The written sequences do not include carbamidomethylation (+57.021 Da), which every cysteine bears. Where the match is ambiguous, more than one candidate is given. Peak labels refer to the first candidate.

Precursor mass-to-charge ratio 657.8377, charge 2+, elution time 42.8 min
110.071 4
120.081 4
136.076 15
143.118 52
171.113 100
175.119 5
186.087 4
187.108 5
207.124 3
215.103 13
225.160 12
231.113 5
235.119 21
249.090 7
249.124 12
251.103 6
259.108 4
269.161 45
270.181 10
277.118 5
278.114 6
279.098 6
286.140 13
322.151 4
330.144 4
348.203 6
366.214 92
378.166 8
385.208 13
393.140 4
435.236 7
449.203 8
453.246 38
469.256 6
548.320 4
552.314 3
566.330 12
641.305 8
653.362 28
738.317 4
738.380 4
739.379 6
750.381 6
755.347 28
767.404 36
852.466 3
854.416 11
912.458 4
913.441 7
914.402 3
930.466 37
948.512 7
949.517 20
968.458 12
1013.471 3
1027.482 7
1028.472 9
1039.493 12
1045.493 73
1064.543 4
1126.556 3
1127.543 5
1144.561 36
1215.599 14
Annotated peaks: 269.161: y2, 366.214: y3, 453.246: y4, 566.330: y5, 653.362: y6, 767.404: y7, 930.466: y8, 1045.493: y9, 1144.561: y10, 1215.599: y11, 171.113: b2, 270.181: b3, 385.208: b4, 348.203: y3-18, 435.236: y4-18, 548.320: y5-18, 750.381: y7-17, 912.458: y8-18, 913.441: y8-17, 1027.482: y9-18, 1028.472: y9-17, 1126.556: y10-18, 1127.543: y10-17, 143.118: a2, 187.108: internal VD-28, 207.124: internal PH-28, 215.103: internal VD, 235.119: internal PH, 251.103: internal DY-28, 278.114: internal YN, 279.098: internal DY, 286.140: internal AVD, 322.151: internal SPH, 378.166: internal VDY, 393.140: internal DYN, 449.203: internal AVDY, 110.071: imm(H), 136.076: imm(Y)
ID: VAVDYNSLSPHL [99%]
PTMs: none; Elemental formula: C59H91N15O19; Theoretical neutral mass: 1313.6616 Da; Precursor mass error: -0.5 ppm; Backbone bonds with an ion: 10 of 11; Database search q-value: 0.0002; Measured neutral mass: 1313.661 Da; Stretches of unproven order: H11-L12

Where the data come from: The sample is from Prevotella intermedia ATCC 25611 = DSM 20706. Conditions of this sample: strain: ATCC 25611. Proteins were proteolysed with trypsin. The instrument in this experiment was Orbitrap Fusion Lumos.